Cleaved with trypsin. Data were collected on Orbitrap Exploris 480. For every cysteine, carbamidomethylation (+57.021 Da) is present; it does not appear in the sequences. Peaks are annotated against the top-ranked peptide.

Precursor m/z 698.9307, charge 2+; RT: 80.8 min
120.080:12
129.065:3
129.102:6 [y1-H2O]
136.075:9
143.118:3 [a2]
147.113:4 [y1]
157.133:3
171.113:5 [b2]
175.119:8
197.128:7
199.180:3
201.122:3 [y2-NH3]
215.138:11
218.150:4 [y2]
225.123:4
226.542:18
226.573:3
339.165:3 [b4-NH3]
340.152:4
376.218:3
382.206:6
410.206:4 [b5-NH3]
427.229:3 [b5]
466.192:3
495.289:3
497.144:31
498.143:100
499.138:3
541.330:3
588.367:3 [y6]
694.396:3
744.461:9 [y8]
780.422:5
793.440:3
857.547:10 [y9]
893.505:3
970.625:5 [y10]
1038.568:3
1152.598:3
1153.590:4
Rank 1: IGANAILGVSLAVAK - probable; LGANAILGVSLAVAK - unlikely
Elemental formula: C63H113N17O18; Precursor error: +1.4 ppm; Backbone bonds with an ion: 7 of 14; Precursor neutral mass: 1395.847 Da; Order taken from the database: I1-G2, A3-A5, G8-V9, S10-V13